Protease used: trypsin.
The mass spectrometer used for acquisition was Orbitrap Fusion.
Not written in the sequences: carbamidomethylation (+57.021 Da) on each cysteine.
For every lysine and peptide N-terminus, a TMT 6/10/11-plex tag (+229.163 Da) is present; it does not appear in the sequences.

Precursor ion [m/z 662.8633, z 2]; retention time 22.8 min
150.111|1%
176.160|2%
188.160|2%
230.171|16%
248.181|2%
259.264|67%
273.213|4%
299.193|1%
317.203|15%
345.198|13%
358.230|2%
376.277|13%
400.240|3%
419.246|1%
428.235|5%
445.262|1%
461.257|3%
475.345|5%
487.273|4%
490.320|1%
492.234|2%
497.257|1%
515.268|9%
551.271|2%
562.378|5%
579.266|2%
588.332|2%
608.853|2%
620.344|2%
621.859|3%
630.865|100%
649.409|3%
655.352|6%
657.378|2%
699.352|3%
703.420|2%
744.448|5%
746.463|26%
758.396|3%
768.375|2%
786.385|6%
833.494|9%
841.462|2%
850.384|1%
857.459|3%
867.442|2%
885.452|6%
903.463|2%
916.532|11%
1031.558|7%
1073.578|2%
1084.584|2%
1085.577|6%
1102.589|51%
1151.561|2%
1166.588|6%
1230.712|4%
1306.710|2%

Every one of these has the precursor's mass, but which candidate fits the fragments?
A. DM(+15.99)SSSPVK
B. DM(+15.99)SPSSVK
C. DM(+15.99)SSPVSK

Best fit: B
Tally of matched b and y ions: 8 for A, 10 for B and 7 for C.

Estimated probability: 99%
Fragment annotation: 230.171 (whole tag), 317.203 (a1+), 345.198 (b1+), 376.277 (y1+), 428.235 (b2-CH4SO+), 475.345 (y2+), 492.234 (b2+), 515.268 (b3-CH4SO+), 551.271 (a3+), 562.378 (y3+), 579.266 (b3+), 630.865 (parent-CH4SO++), 649.409 (y4+), 699.352 (b5-CH4SO+), 746.463 (y5+), 786.385 (b6-CH4SO+), 833.494 (y6+), 850.384 (b6+), 885.452 (b7-CH4SO+), 916.532 (y7-CH4SO+)